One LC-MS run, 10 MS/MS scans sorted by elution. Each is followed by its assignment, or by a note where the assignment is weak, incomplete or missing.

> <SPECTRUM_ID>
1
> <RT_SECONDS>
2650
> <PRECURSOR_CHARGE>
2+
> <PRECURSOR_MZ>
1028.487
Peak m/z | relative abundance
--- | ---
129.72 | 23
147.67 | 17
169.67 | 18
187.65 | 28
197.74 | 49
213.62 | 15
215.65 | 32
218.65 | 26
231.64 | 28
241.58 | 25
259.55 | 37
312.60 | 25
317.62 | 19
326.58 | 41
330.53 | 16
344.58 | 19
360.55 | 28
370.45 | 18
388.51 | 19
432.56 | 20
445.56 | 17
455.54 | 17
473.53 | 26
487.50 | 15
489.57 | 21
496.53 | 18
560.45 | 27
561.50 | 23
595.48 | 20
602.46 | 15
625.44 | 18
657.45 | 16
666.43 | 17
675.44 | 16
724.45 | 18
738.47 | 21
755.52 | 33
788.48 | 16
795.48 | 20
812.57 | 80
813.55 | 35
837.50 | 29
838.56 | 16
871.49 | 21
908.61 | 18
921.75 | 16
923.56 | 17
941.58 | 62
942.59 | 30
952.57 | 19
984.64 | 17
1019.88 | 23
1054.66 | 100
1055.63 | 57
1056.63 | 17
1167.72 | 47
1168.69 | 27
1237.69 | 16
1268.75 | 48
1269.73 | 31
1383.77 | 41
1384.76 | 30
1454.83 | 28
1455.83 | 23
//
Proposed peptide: LTEEEADTILEGH(+57.02)EDVAK
Assignment confidence: moderate
Alternative assignments: none
Peak annotations:
* 755.52 = y6
* 812.57 = y7
* 941.58 = y8
* 1054.66 = y9
* 1167.72 = y10
* 1268.75 = y11
* 1383.77 = y12
* 1454.83 = y13
* 921.75 = y16²⁺
* 602.46 = b5
* 788.48 = b7
* 738.47 = y6-NH3
* 795.48 = y7-NH3
* 923.56 = y8-H2O
* 871.49 = b8-H2O
* 984.64 = b9-H2O
* 1019.88 = precursor-H2O²⁺
* 813.55 = y7+i
* 942.59 = y8+i
* 1055.63 = y9+i
* 1168.69 = y10+i
* 1269.73 = y11+i
* 1384.76 = y12+i
* 1455.83 = y13+i

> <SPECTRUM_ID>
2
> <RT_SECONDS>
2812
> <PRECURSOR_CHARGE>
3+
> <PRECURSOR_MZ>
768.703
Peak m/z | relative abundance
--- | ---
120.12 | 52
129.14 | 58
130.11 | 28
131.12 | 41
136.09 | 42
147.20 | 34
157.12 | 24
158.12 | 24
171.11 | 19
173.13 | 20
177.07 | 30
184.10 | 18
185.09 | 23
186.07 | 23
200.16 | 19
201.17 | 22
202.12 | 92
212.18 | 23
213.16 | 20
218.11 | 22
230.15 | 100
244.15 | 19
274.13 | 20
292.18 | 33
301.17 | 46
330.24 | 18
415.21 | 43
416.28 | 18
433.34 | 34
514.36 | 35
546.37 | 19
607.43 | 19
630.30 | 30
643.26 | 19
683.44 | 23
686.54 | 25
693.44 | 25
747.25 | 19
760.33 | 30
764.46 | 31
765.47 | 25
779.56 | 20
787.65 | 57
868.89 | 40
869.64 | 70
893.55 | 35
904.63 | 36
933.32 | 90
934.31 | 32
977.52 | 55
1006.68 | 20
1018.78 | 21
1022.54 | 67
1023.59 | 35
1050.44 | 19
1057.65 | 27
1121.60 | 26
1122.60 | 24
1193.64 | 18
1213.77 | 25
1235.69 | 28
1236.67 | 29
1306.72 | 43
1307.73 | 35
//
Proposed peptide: GFSM(+15.99)GAYSDSAGVEVIRQDVAK with an M+1 precursor
Assignment confidence: very high
Alternative assignments: none
Formula: C98H155N27O35S
Peak annotations:
* 147.20 = y1
* 218.11 = y2
* 1057.65 = y9
* 1213.77 = y11
* 607.43 = y11²⁺
* 643.26 = y12²⁺
* 686.54 = y13²⁺
* 787.65 = y15²⁺
* 868.89 = y16²⁺
* 904.63 = y17²⁺
* 933.32 = y18²⁺
* 1006.68 = y19²⁺
* 1050.44 = y20²⁺
* 292.18 = b3
* 129.14 = y1-H2O
* 200.16 = y2-H2O
* 201.17 = y2-NH3
* 274.13 = b3-H2O
* 177.07 = a2
* 415.21 = y7²⁺ or y4-NH3
* 120.12 = F immonium
* 136.09 = Y immonium

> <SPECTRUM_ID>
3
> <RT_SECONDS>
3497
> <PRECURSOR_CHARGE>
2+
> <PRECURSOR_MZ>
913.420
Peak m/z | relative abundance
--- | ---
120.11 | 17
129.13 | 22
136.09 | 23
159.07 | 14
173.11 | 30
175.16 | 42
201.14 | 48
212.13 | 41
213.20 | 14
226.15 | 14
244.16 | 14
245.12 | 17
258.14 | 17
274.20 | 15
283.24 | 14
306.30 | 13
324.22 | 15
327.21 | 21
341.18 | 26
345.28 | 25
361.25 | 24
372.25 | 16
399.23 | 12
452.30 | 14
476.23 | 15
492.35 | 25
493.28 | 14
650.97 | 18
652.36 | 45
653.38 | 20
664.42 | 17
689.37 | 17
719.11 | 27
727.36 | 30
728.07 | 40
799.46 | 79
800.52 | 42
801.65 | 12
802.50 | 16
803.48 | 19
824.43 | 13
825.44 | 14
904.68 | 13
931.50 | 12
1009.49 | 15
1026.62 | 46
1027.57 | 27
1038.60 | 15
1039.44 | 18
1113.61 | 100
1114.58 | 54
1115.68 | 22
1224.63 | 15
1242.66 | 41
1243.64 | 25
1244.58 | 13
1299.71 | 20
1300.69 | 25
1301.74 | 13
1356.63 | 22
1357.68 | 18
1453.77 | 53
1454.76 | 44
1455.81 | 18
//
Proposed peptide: AEGNPNESNLFC(+57.02)FAVR with an M+1 precursor
Assignment confidence: very high
Alternative assignments: none
Formula: C78H117N23O26S
Peak annotations:
* 175.16 = y1
* 274.20 = y2
* 345.28 = y3
* 492.35 = y4
* 652.36 = y5
* 799.46 = y6
* 1026.62 = y8
* 1113.61 = y9
* 1242.66 = y10
* 1356.63 = y11
* 1453.77 = y12
* 727.36 = y12²⁺
* 201.14 = b2
* 258.14 = b3
* 372.25 = b4
* 327.21 = y3-H2O
* 1224.63 = y10-H2O
* 452.30 = b5-NH3
* 1009.49 = b10-NH3
* 173.11 = a2
* 120.11 = F immonium
* 653.38 = y5+i
* 800.52 = y6+i
* 1027.57 = y8+i
* 1114.58 = y9+i
* 1243.64 = y10+i
* 1357.68 = y11+i
* 1454.76 = y12+i

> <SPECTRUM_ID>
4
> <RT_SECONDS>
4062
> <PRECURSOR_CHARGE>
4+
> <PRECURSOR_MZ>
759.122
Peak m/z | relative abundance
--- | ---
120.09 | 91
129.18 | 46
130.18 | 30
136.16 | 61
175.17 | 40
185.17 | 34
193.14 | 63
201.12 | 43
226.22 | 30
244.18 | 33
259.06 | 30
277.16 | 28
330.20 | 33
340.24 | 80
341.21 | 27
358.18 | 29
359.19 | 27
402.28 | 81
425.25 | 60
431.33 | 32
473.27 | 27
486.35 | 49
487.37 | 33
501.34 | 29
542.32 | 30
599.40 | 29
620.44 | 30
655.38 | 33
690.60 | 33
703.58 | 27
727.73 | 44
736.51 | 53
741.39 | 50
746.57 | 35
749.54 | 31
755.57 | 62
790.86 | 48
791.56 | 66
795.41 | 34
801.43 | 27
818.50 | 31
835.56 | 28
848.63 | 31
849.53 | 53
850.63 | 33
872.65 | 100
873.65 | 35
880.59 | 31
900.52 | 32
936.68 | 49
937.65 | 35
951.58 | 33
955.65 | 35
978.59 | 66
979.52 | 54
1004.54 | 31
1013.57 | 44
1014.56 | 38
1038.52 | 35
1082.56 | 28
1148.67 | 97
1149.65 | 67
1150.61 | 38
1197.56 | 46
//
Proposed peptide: SGNVEKLDGIFEYAEENVQDKTFFPR with an M+1 precursor
Assignment confidence: very high
Alternative assignments: none
Formula: C136H202N34O45
Peak annotations:
* 175.17 = y1
* 795.41 = y6
* 1038.52 = y8
* 790.86 = y13²⁺
* 872.65 = y14²⁺
* 849.53 = y21³⁺
* 259.06 = b3
* 358.18 = b4
* 900.52 = b9
* 1013.57 = b10
* 120.09 = F immonium
* 136.16 = Y immonium

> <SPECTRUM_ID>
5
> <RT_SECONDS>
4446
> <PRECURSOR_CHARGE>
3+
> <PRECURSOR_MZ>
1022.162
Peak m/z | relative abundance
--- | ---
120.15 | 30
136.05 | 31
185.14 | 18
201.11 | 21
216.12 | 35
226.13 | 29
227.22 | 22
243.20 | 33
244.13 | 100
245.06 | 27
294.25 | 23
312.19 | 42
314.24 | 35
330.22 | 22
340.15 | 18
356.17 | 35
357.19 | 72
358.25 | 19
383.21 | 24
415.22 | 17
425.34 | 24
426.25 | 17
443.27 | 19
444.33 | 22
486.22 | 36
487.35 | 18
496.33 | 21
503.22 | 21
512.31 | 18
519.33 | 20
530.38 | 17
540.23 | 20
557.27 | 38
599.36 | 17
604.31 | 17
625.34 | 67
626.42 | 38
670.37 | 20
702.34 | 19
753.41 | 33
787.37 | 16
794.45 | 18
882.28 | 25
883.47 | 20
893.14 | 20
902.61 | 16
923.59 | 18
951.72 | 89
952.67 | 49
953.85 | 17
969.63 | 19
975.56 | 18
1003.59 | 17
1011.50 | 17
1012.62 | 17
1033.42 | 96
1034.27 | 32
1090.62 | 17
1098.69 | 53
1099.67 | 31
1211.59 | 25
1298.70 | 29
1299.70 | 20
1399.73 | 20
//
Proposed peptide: NEIEAIESIYPEEFTSISEEKPFSFK with an M+1 precursor
Assignment confidence: very high
Alternative assignments: none
Formula: C140H207N29O48
Peak annotations:
* 294.25 = y2
* 625.34 = y5
* 753.41 = y6
* 1011.50 = y8
* 1098.69 = y9
* 1211.59 = y10
* 1298.70 = y11
* 1399.73 = y12
* 951.72 = y16²⁺
* 1033.42 = y17²⁺
* 244.13 = b2
* 357.19 = b3
* 486.22 = b4
* 557.27 = b5
* 670.37 = b6
* 226.13 = b2-H2O
* 340.15 = b3-NH3
* 540.23 = b5-NH3
* 216.12 = a2
* 120.15 = F immonium
* 136.05 = Y immonium
* 358.25 = b3+i
* 1099.67 = y9+i
* 1299.70 = y11+i

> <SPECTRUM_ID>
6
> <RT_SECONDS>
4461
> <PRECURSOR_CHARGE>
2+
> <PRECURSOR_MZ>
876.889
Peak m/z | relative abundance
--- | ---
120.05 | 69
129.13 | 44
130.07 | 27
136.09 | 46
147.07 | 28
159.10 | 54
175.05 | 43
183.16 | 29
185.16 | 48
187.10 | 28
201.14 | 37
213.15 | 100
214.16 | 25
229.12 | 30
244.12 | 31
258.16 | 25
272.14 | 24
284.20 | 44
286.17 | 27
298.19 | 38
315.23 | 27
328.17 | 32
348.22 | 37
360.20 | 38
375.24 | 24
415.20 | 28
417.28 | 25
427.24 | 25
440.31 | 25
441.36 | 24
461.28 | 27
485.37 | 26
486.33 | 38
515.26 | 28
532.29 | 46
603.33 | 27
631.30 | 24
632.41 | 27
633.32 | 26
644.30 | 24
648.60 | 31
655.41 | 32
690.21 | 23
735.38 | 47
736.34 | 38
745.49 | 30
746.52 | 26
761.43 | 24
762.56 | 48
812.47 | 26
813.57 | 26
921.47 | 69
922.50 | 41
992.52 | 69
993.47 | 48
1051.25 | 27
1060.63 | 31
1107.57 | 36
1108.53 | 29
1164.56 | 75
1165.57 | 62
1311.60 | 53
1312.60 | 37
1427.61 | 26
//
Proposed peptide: LDPDFGDAWSYFYR with an M+1 precursor
Assignment confidence: very high
Alternative assignments: none
Formula: C84H106N18O24
Peak annotations:
* 175.05 = y1
* 485.37 = y3
* 735.38 = y5
* 921.47 = y6
* 992.52 = y7
* 1107.57 = y8
* 1164.56 = y9
* 1311.60 = y10
* 762.56 = y12²⁺
* 229.12 = b2
* 631.30 = y4-NH3
* 201.14 = a2
* 298.19 = a3
* 120.05 = F immonium
* 136.09 = Y immonium
* 159.10 = W immonium
* 922.50 = y6+i
* 993.47 = y7+i
* 1108.53 = y8+i
* 1165.57 = y9+i
* 1312.60 = y10+i

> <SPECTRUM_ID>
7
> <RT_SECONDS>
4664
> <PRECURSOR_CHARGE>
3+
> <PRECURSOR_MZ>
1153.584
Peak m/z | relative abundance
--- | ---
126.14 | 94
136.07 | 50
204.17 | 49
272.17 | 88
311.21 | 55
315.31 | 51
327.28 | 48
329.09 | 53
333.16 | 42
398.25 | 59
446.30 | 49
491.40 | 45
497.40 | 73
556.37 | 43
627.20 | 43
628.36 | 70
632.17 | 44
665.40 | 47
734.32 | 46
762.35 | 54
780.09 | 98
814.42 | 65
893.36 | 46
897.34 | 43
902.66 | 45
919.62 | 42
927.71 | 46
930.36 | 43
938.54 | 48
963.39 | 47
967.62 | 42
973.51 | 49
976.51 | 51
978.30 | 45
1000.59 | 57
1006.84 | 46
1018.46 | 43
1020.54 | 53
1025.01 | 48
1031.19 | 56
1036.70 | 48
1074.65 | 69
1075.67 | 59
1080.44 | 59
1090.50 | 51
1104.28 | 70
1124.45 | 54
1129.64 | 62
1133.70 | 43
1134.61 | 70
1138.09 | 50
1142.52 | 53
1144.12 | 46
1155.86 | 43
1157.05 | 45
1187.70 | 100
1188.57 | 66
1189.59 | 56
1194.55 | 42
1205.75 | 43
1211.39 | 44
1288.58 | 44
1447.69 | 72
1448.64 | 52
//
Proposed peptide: SIQSVGEIINTEQC(+57.02)QQENLVLTEEGVLIADK with an M+1 precursor
Assignment confidence: high
Alternative assignments: none
Formula: C146H245N39O55S
Peak annotations:
* 333.16 = y3
* 446.30 = y4
* 973.51 = y9
* 1074.65 = y10
* 1187.70 = y11
* 329.09 = b3
* 814.42 = b8
* 1142.52 = b11
* 1075.67 = y10+i
* 1188.57 = y11+i

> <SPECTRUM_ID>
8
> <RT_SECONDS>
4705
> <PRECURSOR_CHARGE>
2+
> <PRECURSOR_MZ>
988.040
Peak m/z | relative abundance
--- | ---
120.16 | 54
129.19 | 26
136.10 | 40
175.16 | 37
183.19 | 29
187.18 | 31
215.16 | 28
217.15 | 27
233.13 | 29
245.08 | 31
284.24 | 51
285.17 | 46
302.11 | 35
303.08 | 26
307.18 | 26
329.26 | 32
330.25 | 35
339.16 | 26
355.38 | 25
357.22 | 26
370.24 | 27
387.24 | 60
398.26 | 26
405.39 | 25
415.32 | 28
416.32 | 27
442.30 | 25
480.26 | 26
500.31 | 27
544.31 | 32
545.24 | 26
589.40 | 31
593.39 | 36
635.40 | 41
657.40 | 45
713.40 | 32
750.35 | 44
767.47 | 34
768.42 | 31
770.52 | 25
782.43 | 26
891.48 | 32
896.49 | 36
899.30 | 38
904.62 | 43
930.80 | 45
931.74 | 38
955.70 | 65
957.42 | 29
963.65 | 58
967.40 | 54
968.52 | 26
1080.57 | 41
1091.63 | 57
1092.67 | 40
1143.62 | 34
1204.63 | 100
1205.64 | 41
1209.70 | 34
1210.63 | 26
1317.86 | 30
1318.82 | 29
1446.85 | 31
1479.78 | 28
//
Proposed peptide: IPM(+15.99)GLEILQNVDTFVIR with an M+1 precursor
Assignment confidence: very high
Alternative assignments: none
Formula: C89H148N22O26S
Peak annotations:
* 175.16 = y1
* 387.24 = y3
* 635.40 = y5
* 750.35 = y6
* 963.65 = y8
* 1091.63 = y9
* 1204.63 = y10
* 1317.86 = y11
* 1446.85 = y12
* 415.32 = b4
* 657.40 = b6
* 770.52 = b7
* 370.24 = y3-NH3
* 183.19 = a2
* 330.25 = a3
* 500.31 = a5
* 120.16 = F immonium
* 1092.67 = y9+i
* 1205.64 = y10+i
* 1318.82 = y11+i

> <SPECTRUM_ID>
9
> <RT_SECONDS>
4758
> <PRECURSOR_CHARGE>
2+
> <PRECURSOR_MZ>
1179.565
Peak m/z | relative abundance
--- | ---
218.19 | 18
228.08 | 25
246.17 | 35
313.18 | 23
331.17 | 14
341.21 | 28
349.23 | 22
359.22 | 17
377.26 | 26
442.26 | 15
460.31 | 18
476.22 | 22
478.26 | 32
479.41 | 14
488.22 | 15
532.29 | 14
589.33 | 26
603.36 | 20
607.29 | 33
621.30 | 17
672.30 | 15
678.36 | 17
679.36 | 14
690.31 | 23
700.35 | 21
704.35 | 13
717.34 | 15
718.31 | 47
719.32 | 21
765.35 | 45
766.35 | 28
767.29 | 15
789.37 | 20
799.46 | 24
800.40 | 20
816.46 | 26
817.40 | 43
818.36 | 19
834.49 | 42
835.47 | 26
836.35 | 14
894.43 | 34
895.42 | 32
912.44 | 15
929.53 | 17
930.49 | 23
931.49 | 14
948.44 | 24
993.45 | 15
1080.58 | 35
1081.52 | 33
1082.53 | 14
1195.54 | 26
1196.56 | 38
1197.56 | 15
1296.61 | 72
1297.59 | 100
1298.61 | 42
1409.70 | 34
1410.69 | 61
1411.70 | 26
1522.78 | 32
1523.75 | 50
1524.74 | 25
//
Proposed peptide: SGTIFDNVLITDSVESAEEMAK with an M+2 precursor
Assignment confidence: high
Alternative assignments: none
Formula: C100H162N24O39S
Peak annotations:
* 349.23 = y3
* 478.26 = y4
* 607.29 = y5
* 678.36 = y6
* 765.35 = y7
* 894.43 = y8
* 993.45 = y9
* 1080.58 = y10
* 1195.54 = y11
* 1296.61 = y12
* 1409.70 = y13
* 1522.78 = y14
* 246.17 = b3
* 359.22 = b4
* 621.30 = b6
* 834.49 = b8
* 460.31 = y4-H2O
* 228.08 = b3-H2O
* 341.21 = b4-H2O
* 488.22 = b5-H2O
* 603.36 = b6-H2O
* 717.34 = b7-H2O
* 718.31 = b7-NH3
* 816.46 = b8-H2O
* 817.40 = b8-NH3
* 929.53 = b9-H2O
* 930.49 = b9-NH3
* 218.19 = y2 or a3
* 331.17 = a4 or y3-H2O
* 589.33 = y5-H2O or y11-H2O²⁺
* 479.41 = y4+i
* 719.32 = b7-NH3+i
* 766.35 = y7+i
* 818.36 = b8-NH3+i
* 835.47 = b8+i
* 931.49 = b9-NH3+i

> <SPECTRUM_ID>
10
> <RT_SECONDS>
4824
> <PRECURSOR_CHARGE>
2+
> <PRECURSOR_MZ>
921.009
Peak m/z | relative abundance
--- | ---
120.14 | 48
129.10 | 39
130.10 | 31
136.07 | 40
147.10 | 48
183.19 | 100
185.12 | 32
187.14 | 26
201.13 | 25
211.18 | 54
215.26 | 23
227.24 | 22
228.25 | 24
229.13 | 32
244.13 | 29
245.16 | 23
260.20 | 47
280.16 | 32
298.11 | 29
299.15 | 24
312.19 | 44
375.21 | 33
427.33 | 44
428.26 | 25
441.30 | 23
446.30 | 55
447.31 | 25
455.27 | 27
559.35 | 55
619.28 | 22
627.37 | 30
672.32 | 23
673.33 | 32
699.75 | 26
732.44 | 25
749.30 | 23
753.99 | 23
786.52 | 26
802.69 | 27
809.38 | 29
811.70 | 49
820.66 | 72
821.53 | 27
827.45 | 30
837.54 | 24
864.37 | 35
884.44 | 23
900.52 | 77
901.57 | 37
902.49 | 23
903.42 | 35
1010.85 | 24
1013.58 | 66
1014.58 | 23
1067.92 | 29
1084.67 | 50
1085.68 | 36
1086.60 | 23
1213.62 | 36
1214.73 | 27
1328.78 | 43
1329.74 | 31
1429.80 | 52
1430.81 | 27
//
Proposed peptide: LSPLTDEAINNILADLK with an M+1 precursor
Assignment confidence: very high
Alternative assignments: none
Formula: C81H138N20O28
Peak annotations:
* 147.10 = y1
* 260.20 = y2
* 375.21 = y3
* 446.30 = y4
* 559.35 = y5
* 672.32 = y6
* 786.52 = y7
* 900.52 = y8
* 1013.58 = y9
* 1084.67 = y10
* 1213.62 = y11
* 1328.78 = y12
* 1429.80 = y13
* 820.66 = y15²⁺
* 201.13 = b2
* 298.11 = b3
* 627.37 = b6
* 827.45 = b8
* 129.10 = y1-H2O
* 183.19 = b2-H2O
* 280.16 = b3-H2O
* 809.38 = b8-H2O
* 901.57 = y8+i
* 1014.58 = y9+i
* 1085.68 = y10+i
* 1214.73 = y11+i
* 1329.74 = y12+i
* 1430.81 = y13+i

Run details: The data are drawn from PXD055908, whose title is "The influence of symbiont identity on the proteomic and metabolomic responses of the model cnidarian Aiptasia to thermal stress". The sample derives from Exaiptasia diaphana. Recorded for this sample: material: host tissue fraction (symbionts removed). The proteins had been digested by trypsin. Instrument = Orbitrap Fusion Lumos; fragmentation = HCD. Fragments were measured at unit resolution, so match them within 0.5 m/z.